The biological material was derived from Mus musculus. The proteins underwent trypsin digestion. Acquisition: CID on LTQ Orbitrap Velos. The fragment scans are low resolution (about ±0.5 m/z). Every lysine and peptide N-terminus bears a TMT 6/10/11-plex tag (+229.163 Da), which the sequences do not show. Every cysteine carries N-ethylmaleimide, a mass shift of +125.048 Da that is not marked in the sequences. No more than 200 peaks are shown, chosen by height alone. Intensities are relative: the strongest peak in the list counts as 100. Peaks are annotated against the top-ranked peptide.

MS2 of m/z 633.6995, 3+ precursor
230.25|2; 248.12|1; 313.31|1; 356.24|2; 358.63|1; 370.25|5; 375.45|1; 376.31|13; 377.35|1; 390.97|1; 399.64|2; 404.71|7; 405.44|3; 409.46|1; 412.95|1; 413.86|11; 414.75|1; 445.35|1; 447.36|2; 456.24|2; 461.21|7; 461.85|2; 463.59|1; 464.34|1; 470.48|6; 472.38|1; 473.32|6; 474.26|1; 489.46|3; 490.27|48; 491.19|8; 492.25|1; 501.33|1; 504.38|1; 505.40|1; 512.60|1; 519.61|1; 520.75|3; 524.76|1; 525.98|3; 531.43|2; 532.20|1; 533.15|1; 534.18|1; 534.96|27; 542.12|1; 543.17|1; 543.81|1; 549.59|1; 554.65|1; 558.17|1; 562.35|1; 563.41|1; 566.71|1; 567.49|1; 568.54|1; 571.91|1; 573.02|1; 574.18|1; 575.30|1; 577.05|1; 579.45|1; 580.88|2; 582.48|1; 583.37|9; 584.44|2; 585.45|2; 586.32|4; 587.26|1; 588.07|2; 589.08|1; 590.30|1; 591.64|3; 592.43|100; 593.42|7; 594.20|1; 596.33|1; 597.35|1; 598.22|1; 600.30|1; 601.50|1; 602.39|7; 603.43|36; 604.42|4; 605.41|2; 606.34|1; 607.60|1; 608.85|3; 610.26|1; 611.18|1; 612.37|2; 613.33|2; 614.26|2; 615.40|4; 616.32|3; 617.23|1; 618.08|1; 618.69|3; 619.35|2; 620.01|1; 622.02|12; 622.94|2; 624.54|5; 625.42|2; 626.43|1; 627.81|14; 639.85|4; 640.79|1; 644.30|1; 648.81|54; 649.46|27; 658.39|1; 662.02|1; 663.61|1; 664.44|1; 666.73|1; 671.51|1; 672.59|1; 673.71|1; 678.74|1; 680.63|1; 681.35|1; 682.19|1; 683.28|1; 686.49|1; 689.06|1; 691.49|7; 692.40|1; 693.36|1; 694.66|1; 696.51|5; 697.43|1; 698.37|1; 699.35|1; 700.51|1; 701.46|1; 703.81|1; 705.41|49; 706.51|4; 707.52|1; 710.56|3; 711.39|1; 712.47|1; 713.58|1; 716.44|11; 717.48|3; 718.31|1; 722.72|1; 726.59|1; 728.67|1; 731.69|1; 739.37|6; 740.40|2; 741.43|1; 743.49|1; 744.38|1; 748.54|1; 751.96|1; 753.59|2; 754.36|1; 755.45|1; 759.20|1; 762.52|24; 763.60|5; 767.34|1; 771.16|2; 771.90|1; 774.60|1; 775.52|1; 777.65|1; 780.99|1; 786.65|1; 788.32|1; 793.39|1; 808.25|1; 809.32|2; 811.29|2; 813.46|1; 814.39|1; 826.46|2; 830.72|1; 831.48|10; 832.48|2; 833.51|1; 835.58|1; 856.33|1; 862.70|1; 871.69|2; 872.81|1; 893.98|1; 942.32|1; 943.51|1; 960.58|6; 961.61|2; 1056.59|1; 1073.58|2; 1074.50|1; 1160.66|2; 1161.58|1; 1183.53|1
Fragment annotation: 376.31 [y1 +K], 490.27 [y2 +N], 603.43 [y3 +L], 716.44 [y4 +L], 831.48 [y5 +D], 960.58 [y6 +E], 1073.58 [y7 +L], 649.46 [y9++ +HS], 531.43 [b3 +GIM], 602.39 [b4 +A], 739.37 [b5 +H], 370.25 [b5++], 413.86 [b6++ +S], 470.48 [b7++ +L], 534.96 [b8++ +E], 592.43 [b9++ +D], 648.81 [b10++ +L], 705.41 [b11++ +L], 762.52 [b12++ +N], 473.32 [y2-NH3], 586.32 [y3-NH3], 404.71 [b6-H2O++], 461.21 [b7-H2O++], 583.37 [b9-H2O++], 627.81 [prec-H2O+++], 377.35 [y1 13C], 474.26 [y2-NH3 13C], 491.19 [y2 13C], 587.26 [y3-NH3 13C], 604.42 [y3 13C], 717.48 [y4 13C], 740.40 [b5 13C], 832.48 [y5 13C], 961.61 [y6 13C], 1074.50 [y7 13C]
Matches: {"GIMAHSLEDLLNK": "very high, 99%"}
Modified residues: only the fixed ones
Molecular formula: C78[13C]8H145N19[15N]2O24S
Monoisotopic mass: 1898.0701 Da
Mass error: +3.4 ppm
Intensity explained: 70%
Bonds covered: 10 of 12
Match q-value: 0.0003
Protein match: Lipid transferase CIDEC (Cidec, P56198)
Precursor neutral mass: 1898.077 Da